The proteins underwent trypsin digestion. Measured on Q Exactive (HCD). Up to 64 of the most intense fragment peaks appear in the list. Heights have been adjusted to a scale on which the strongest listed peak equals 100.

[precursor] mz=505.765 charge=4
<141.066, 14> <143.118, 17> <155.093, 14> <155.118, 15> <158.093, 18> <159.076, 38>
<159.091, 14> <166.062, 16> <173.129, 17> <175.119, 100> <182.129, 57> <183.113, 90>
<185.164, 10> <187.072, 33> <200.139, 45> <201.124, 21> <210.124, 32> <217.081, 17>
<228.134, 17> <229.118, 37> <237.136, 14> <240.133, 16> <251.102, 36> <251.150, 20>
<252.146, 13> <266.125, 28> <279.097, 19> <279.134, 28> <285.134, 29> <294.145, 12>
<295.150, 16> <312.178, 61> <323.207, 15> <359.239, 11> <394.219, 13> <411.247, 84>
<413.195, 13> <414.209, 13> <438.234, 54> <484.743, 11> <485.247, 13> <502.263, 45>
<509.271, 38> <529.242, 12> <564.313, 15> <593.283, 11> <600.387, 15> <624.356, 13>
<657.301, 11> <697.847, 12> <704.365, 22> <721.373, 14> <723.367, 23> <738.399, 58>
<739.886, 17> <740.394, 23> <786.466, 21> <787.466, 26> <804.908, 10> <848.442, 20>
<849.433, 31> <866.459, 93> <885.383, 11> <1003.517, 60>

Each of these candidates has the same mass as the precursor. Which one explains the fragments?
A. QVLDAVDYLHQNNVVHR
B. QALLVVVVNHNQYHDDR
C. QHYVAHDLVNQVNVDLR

A fits best. Matched b and y ions by option: 10 for A, 1 for B and 2 for C.

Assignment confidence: confident, 99%
What each peak is: {"y1": 175.12, "y7": 866.46, "y3": 411.25, "y2": 312.18, "y8": 1003.52, "y6": 738.40, "b4-H2O": 438.23, "y8++": 502.26, "a2": 200.14, "b5-H2O": 509.27, "int(DA-CO)": 159.08, "int(LD)": 229.12, "int(DY-CO)": 251.10, "int(DA)": 187.07, "b2-H2O": 210.12, "y7-NH3": 849.43, "int(HQ)": 266.13, "b7-H2O": 723.37, "int(LD-CO)": 201.12, "int(LH)": 251.15, "int(DY)": 279.10, "y1-NH3": 158.09, "b2": 228.13, "y2-NH3": 295.15, "b3-H2O": 323.21, "int(VH)": 237.14, "y6-NH3": 721.37, "y3-NH3": 394.22, "y5": 624.36, "y11++": 697.85, "int(DYLH)": 529.24}